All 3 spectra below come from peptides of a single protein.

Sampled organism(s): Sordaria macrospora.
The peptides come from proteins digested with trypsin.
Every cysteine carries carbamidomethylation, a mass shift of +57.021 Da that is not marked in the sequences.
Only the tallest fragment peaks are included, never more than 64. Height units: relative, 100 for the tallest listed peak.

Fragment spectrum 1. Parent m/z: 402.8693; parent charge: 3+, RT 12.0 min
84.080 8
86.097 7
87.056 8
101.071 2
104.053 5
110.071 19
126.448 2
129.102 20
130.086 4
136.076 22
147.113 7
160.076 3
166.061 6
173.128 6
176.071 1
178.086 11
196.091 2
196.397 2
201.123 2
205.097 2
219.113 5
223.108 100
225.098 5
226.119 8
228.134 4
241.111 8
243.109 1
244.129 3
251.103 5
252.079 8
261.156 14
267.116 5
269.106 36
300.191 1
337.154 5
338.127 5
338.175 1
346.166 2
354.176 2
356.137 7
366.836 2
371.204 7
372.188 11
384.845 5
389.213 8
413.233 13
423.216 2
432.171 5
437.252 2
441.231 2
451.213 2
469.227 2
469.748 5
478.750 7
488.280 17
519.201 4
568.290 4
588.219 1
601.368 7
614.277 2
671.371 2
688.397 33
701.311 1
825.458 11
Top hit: SYMHSIVQNK - 0.99
Labelled peaks: K-NH3 immonium = 84.08, L/I immonium = 86.10, N immonium = 87.06, Q immonium = 101.07, M immonium = 104.05, H immonium = 110.07, y1-H2O = 129.10, y1-NH3 = 130.09, Y immonium = 136.08, y1 = 147.11, internal SI-CO = 173.13, internal SI = 201.12, a2 = 223.11, internal HS = 225.10, internal VQ = 228.13, internal MH-CO = 241.11, internal QN = 243.11, y2-NH3 = 244.13, b2 = 251.10, y2 = 261.16, internal MH = 269.11, internal SIV = 300.19, internal MHS-H2O = 338.13, internal MHS = 356.14, y3-H2O = 371.20, y3-NH3 = 372.19, y3 = 389.21, y7^2+ = 413.23, internal YMH = 432.17, internal HSIV = 437.25, y8-H2O^2+ = 469.75, y8^2+ = 478.75, y4 = 488.28, b4 = 519.20, b5-H2O = 588.22, y5 = 601.37, y6-NH3 = 671.37, y6 = 688.40, b6-H2O = 701.31, y7 = 825.46

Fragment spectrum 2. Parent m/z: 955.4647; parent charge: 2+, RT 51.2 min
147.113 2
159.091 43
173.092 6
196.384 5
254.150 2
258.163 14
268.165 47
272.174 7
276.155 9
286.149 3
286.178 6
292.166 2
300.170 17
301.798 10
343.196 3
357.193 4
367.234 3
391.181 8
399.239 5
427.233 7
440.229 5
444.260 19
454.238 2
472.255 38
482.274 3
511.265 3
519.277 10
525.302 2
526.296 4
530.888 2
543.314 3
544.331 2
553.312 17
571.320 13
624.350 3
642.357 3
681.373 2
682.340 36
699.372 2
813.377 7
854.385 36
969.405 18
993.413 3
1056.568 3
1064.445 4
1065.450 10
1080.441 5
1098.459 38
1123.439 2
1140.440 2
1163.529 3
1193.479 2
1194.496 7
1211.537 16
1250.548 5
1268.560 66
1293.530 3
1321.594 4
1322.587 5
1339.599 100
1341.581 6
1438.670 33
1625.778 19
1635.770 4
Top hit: ATIWVAGIEDGDYKDEK - 0.99
Labelled peaks: y1 = 147.11, W immonium = 159.09, b2 = 173.09, b3-H2O = 268.17, internal IW-CO = 272.17, y2 = 276.16, b3 = 286.18, internal YK = 292.17, internal IW = 300.17, internal WVA = 357.19, y3 = 391.18, internal IWV = 399.24, a4 = 444.26, b4-H2O = 454.24, b4 = 472.26, y4 = 519.28, b5-H2O = 553.31, b5 = 571.32, b6-H2O = 624.35, b6 = 642.36, b7-H2O = 681.37, y5 = 682.34, b7 = 699.37, y7 = 854.39, y8 = 969.41, y9-H2O = 1080.44, y9 = 1098.46, y10 = 1211.54, y11-H2O = 1250.55, y11 = 1268.56, y12-H2O = 1321.59, y12-NH3 = 1322.59, y12 = 1339.60, y13 = 1438.67

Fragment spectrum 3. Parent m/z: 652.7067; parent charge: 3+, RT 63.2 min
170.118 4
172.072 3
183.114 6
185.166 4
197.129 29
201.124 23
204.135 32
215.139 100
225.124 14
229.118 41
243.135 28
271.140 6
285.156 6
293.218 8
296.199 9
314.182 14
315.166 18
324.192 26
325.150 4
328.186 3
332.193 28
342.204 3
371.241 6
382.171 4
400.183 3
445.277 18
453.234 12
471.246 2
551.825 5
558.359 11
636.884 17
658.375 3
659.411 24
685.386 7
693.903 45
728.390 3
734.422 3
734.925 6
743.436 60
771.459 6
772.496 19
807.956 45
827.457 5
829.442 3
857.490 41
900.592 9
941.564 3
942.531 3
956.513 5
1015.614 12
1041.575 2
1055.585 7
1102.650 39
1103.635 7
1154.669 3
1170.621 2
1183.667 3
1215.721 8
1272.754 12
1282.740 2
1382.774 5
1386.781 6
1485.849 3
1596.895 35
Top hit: EIVEVNGLSDKITLIQGK - 0.99
Labelled peaks: internal NG = 172.07, internal LS-H2O = 183.11, internal LS = 201.12, y2 = 204.14, a2 = 215.14, b2-H2O = 225.12, internal VE = 229.12, b2 = 243.14, internal VNG = 271.14, internal NGL = 285.16, y3-H2O = 314.18, y3-NH3 = 315.17, b3-H2O = 324.19, internal VEV = 328.19, y3 = 332.19, b3 = 342.20, internal EVNG = 400.18, y4 = 445.28, b4-H2O = 453.23, b4 = 471.25, y10^2+ = 551.83, y5 = 558.36, y12^2+ = 636.88, y6 = 659.41, y13-NH3^2+ = 685.39, y13^2+ = 693.90, y14-H2O^2+ = 734.42, y14-NH3^2+ = 734.93, y14^2+ = 743.44, y7 = 772.50, y15^2+ = 807.96, y16^2+ = 857.49, y8 = 900.59, y9 = 1015.61, y10 = 1102.65, y11 = 1215.72, y12 = 1272.75, y13 = 1386.78, y14 = 1485.85, y15-H2O = 1596.90

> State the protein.
type I protein arginine methyltransferase (SMACR_05186, A0A8S8ZTW4).

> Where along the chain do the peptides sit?
SYMHSIVQNK (10-19), EIVEVNGLSDKITLIQGK (63-80), ATIWVAGIEDGDYKDEK (131-147).

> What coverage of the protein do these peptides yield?
They cover 28% of the protein, 45 of its 159 residues.